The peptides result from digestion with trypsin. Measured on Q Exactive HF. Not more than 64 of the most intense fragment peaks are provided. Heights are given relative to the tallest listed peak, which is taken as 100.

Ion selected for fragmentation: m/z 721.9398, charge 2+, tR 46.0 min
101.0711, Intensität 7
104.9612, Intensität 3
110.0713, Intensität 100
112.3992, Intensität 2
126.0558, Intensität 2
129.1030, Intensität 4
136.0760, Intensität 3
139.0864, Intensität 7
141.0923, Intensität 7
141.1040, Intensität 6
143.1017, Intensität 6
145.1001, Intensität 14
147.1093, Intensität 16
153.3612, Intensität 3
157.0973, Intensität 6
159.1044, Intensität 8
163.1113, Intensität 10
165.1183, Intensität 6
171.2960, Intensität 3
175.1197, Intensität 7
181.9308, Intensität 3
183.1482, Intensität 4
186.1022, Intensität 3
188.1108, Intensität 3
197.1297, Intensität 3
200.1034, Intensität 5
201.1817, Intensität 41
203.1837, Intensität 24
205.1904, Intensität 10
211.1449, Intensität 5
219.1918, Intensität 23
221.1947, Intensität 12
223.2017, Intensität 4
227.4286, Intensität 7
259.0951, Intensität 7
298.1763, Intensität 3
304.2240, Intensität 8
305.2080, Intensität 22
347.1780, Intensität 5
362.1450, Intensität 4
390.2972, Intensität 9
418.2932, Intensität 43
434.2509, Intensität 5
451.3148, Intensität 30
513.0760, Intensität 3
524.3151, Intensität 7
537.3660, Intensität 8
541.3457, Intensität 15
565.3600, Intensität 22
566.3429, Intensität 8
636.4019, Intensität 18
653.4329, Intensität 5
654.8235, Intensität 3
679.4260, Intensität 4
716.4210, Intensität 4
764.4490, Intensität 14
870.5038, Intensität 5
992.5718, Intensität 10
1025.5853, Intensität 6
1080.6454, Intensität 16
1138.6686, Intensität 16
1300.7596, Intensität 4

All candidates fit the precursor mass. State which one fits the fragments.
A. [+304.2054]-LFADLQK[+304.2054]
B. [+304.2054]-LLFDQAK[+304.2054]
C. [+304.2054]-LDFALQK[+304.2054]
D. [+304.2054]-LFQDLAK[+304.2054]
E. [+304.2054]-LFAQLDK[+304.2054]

E ([+304.2054]-LFAQLDK[+304.2054]). Series b and y, matched ions: 6 for A, 4 for B, 4 for C, 5 for D and 9 for E.

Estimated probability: 0.98
What each peak is: 451.3148 y1, 566.3429 y2, 679.4260 y3, 1025.5853 y6, 418.2932 b1, 565.3600 b2, 636.4019 b3, 764.4490 b4, 992.5718 b6, 390.2972 a1, 537.3660 a2, 101.0711 imm. Q, 305.2080 whole tag